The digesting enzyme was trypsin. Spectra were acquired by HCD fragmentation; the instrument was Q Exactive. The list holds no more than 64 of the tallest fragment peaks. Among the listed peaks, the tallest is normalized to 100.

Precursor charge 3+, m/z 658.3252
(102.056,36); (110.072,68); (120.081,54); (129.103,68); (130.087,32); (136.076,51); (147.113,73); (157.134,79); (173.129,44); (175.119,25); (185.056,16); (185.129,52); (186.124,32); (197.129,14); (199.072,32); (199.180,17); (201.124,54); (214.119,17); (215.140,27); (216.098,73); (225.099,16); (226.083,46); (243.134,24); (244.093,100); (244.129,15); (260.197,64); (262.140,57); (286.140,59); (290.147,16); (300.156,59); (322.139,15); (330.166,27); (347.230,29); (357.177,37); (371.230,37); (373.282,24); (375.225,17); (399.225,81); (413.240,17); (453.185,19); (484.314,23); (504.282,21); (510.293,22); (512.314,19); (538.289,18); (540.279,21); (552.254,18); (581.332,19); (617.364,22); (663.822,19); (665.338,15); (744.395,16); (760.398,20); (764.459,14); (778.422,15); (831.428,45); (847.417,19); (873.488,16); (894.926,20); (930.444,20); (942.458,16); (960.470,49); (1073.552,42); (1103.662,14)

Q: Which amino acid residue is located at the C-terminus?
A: Lysine, written K.

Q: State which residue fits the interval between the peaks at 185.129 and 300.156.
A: The observed gap, 115.027, agrees with the residue mass of aspartate (D), 115.027.

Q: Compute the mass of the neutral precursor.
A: Computed: 1971.954 Da. Method: (m/z − 1.00728) × 3.

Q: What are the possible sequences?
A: IADLFSHNEVDDLK[GG]DK
Assignment confidence: confident, 99%

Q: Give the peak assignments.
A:
ion	m/z
immonium E	102.056
immonium H	110.072
immonium F	120.081
y_1-H2O	129.103
y_1-NH3	130.087
y_1	147.113
a_2	157.134
b_2	185.129
y_2-H2O	244.129
y_2	262.140
b_3	300.156
b_4	413.240
y_3	504.282
y_4	617.364
y_10 2+	663.822
y_6	847.417
y_14 2+	894.926
y_15 2+	930.444